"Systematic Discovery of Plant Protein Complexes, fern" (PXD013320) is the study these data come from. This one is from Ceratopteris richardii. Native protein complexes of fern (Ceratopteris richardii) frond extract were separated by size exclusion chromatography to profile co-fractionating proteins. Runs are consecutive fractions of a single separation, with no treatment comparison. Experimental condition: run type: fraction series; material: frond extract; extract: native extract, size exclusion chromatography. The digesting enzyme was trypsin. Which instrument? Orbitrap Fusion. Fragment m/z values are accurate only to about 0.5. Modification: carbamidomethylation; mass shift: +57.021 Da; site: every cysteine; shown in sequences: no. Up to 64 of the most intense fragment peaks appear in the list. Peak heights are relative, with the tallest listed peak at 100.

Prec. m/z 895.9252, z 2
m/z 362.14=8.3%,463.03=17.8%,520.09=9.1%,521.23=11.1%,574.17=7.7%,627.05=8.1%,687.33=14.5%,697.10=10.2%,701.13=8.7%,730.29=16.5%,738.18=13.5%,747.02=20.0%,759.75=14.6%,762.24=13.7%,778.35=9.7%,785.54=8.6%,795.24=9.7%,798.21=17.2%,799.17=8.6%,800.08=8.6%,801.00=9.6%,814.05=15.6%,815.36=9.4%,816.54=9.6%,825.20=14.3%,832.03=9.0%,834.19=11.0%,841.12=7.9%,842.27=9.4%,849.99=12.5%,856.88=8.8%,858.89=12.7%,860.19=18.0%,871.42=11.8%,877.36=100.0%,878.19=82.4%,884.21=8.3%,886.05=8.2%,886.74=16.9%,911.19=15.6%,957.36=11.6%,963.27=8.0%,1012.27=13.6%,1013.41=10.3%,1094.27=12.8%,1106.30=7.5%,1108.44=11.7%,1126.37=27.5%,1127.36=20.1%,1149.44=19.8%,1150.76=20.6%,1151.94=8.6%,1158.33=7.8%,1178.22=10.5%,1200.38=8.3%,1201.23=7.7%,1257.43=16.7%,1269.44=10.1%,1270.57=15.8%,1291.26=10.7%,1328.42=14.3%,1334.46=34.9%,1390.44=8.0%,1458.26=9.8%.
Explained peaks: y3+ 362.14, b3+ or y4+ 463.03, y6+ 697.10, y7+ 798.21, y7+ isotope 799.17, p-H2O++ 886.74, y8+ 911.19, y9+ 1012.27, y9+ isotope 1013.41, b9+ 1094.27, y10+ 1126.37, y10+ isotope 1127.36, y11+ 1257.43, y12+ or b11+ 1328.42
Call: WFEAMNTLTAYTNTK 0.99
Molecular formula: C81H119N19O25S; Theoretical neutral mass: 1789.8345 Da; Explained intensity: 22%; Cleavages seen: 7 of 14; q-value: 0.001; Protein: GST N-terminal domain-containing protein (KP509_26G020600, A0A8T2RK72); Measured neutral mass: 1789.836 Da; Order not fixed by the main ion series: W1-A4, A10-T12, N13-K15